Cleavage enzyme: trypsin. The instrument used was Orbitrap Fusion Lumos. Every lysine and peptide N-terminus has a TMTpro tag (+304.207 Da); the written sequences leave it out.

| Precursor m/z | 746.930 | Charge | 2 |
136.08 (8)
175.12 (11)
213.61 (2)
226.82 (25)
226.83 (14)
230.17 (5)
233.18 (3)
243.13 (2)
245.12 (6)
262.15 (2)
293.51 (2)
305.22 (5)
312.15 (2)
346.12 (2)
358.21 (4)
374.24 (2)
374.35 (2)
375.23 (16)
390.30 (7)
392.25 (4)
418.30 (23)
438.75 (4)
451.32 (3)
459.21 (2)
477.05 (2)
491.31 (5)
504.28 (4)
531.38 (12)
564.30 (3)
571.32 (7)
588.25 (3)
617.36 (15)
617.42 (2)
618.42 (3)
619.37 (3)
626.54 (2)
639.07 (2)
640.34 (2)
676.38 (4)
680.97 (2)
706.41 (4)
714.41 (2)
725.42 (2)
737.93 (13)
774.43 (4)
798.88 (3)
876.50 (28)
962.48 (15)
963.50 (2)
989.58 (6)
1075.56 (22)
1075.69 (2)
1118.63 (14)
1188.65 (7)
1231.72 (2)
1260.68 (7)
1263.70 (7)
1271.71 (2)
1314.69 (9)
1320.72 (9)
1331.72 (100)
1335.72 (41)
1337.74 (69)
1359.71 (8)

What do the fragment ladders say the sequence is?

The precursor's neutral mass is 1491.845 Da, given m/z 746.930 and charge 2+.

The y ladder begins at 19.018 (water plus a proton) and is read from the C-terminus:
y1 175.12: +156.10 = R
y2 262.15: +87.03 = S
y3 375.23: +113.08 = L/I
y4 504.28: +129.05 = E
y5 617.36: +113.08 = L/I
y? 962.48: +345.12 = a gap, left open
y? 1075.56: +113.08 = L/I
Interval from the last y ion to the full peptide (MH+): 417.29 = L/I with the terminal +304.21

The b series is read from the N-terminus and starts from a proton (1.007):
b1 418.30: +417.29 = L/I with the terminal +304.21
b2 531.38: +113.08 = L/I
b3 618.42: +87.04 = S
b5 876.50: +258.08 = possibly E + E
b6 989.58: +113.08 = L/I
b7 1118.63: +129.05 = E
b8 1231.72: +113.09 = L/I
Delta (MH+ - H2O - last b): 243.12 = a gap (could be R + S, in either order)

That gives LLS<gap 258.08>LELSR; these steps do not settle the rest. Read L as L or I.

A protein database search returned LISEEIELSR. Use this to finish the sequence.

The gap of 258.08 is EE, calculated 258.085.
Peptide mass: 1491.847 Da (calculated).

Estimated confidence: 99%
Marked peaks:
ion	m/z
y1	175.12
y2	262.15
y3	375.23
y4	504.28
y5	617.36
y8	962.48
y9	1075.56
b1	418.30
b2	531.38
b3	618.42
b5	876.50
b6	989.58
b7	1118.63
b8	1231.72
y2-NH3	245.12
y3-NH3	358.21
a1	390.30
precursor-H2O++	737.93
int SEE	346.12
int ISEE	459.21
tag ion	305.22